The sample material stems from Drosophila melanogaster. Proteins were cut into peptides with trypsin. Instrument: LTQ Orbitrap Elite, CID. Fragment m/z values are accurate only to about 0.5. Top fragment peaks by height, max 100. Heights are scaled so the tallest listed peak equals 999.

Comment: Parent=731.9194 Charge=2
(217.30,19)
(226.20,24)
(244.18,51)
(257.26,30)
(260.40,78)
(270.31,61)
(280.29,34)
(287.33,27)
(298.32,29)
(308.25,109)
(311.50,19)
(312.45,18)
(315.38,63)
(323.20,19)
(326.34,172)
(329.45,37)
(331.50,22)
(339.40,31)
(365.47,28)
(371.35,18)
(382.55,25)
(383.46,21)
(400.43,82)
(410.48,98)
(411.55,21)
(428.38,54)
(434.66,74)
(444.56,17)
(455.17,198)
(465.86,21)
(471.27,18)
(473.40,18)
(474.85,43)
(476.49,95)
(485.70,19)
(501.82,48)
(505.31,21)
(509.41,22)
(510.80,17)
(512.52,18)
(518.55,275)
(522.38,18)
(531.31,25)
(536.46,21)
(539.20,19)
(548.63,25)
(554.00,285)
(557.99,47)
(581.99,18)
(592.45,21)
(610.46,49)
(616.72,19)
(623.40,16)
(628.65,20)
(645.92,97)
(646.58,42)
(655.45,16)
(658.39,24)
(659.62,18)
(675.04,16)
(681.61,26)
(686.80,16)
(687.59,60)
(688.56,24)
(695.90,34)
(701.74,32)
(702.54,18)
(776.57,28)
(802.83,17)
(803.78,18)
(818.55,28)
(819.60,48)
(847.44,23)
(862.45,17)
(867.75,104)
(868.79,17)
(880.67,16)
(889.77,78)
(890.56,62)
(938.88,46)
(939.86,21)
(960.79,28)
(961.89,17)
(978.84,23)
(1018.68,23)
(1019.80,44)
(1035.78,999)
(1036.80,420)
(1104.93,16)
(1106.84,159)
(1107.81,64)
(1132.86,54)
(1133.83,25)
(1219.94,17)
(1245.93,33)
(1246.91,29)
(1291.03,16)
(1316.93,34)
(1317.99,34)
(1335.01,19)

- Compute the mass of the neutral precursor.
  1461.824 Da, from (m/z − 1.00728) × 2.

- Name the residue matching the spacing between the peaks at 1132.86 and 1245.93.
  Peak-to-peak difference 113.07; matches leucine or isoleucine (L/I), residue mass 113.08.

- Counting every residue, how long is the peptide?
  The peptide has 15 residues.

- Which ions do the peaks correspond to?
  [(331.50, "y3 +LAK"), (867.75, "y8"), (1035.78, "y10 +PA"), (518.55, "y10²⁺"), (1106.84, "y11 +A"), (554.00, "y11²⁺"), (645.92, "y13²⁺ +AL"), (681.61, "y14²⁺ +A"), (244.18, "b3 +TAA"), (428.38, "b5 +LA"), (1019.80, "b11"), (1132.86, "b12 +L"), (1245.93, "b13 +L"), (1316.93, "b14 +A"), (1018.68, "y10-NH3"), (226.20, "b3-H2O"), (339.40, "b4-H2O"), (410.48, "b5-H2O"), (329.45, "a4"), (400.43, "a5"), (819.60, "a9"), (411.55, "b5-H2O M+1"), (868.79, "y8 M+1"), (1036.80, "y10 M+1"), (1107.81, "y11 M+1"), (1133.83, "b12 M+1"), (1246.91, "b13 M+1"), (1317.99, "b14 M+1")]

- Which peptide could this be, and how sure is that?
  TAALAPAHNTALLAK
Reliability: firm, 99%

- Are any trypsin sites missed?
  Zero.